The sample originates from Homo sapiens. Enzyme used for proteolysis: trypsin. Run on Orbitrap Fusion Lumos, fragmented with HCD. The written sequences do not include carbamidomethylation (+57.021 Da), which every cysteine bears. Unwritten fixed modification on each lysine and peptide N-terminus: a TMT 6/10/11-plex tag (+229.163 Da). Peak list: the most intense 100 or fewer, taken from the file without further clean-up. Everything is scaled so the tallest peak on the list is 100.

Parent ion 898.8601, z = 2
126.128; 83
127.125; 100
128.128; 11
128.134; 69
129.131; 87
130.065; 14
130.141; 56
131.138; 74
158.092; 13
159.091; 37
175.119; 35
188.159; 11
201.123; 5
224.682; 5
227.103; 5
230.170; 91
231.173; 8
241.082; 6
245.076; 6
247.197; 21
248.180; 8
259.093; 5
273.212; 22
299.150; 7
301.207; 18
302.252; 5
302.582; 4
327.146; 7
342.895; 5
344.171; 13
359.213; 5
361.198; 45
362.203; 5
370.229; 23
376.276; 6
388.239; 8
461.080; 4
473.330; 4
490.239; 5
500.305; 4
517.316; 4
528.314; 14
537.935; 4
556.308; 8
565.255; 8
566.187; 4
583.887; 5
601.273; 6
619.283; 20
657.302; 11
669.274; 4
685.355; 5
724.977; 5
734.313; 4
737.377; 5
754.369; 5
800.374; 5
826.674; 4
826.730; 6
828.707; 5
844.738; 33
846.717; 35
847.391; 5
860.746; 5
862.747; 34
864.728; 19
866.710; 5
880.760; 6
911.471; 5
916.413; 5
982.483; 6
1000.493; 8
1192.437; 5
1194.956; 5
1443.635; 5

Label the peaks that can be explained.
| m/z | ion |
|---|---|
| 175.119 | y1+ +R |
| 361.198 | y2+ +W |
| 490.239 | y3+ +E |
| 619.283 | y4+ +E |
| 734.313 | y5+ +D |
| 847.391 | y6+ +L |
| 301.207 | b1+ +A |
| 158.092 | y1-NH3+ |
| 344.171 | y2-NH3+ |
| 601.273 | y4-H2O+ |
| 916.413 | y7-H3PO4+ |
| 370.229 | b2-H3PO4+ |
| 556.308 | b3-H3PO4+ |
| 685.355 | b4-H3PO4+ |
| 273.212 | a1+ |
| 159.091 | imm W |
| 230.170 | cleaved tag |
| 126.128 | reporter ion |
| 127.125 | reporter ion |
| 128.128 | reporter ion |
| 128.134 | reporter ion |
| 129.131 | reporter ion |
| 130.141 | reporter ion |
| 131.138 | reporter ion |
| 231.173 | cleaved tag M+1 |
| 362.203 | y2+ M+1 |

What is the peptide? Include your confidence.
AS(ph)WES(ph)LDEEWR (near certain)

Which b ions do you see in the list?
b1.

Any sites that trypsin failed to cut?
Zero missed sites.